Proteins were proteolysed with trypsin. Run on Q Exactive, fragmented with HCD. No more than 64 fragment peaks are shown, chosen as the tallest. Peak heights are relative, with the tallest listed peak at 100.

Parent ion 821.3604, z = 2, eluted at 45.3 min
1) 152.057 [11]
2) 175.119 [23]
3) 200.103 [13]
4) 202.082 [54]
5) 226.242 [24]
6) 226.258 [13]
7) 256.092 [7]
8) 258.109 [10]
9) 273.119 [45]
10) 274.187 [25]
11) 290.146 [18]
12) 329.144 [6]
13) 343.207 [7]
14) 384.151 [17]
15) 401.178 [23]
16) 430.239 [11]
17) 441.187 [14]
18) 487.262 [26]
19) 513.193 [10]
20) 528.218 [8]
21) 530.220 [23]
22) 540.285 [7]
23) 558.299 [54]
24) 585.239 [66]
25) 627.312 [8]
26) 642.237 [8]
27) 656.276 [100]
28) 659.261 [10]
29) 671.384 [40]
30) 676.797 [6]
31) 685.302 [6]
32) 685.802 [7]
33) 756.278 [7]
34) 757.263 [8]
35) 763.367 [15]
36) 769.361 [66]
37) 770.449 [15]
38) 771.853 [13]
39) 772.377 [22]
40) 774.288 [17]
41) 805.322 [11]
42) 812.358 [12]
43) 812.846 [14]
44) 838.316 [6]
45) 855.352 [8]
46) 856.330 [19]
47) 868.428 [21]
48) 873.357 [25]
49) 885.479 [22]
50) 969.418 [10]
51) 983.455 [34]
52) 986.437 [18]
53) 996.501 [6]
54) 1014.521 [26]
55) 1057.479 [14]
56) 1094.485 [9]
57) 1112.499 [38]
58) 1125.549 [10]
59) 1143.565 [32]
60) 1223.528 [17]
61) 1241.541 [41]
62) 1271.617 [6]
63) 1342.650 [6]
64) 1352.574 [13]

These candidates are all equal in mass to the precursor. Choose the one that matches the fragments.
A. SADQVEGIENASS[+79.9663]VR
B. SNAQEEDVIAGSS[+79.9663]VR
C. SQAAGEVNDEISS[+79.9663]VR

Answer: B

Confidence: fairly high, 95%
Assigned peaks: y6 656.276, y7 769.361, y5 585.239, y6-H3PO4 558.299, b2 202.082, b3 273.119, y11 1241.541, y7-H3PO4 671.384, y10 1112.499, y9 983.455, y11-H3PO4 1143.565, y5-H3PO4 487.262, y10-H3PO4 1014.521, b8 873.357, y2 274.187, b5 530.220, b4 401.178, y1 175.119, parent-H3PO4²⁺ 772.377, y9-H3PO4 885.479, y8 868.428, b8-NH3 856.330, b9 986.437, b4-NH3 384.151, b7 774.288, y11-H2O 1223.528, y8-H3PO4 770.449, b10 1057.479, parent-NH3²⁺ 812.846, y3 441.187, int. AQ 200.103, y12-NH3 1352.574, parent-H2O²⁺ 812.358, y4-H3PO4 430.239, b9-NH3 969.418, b5-NH3 513.193, b6 659.261, int. QE 258.109, y10-H2O 1094.485, b8-H2O 855.352, b7-NH3 757.263, b6-NH3 642.237, y4 528.218, b7-H2O 756.278, y3-H3PO4 343.207, b3-NH3 256.092, y12²⁺ 13C 685.802, y12²⁺ 685.302, y13-H3PO4 1342.650, y12-H3PO4 1271.617, int. AQE 329.144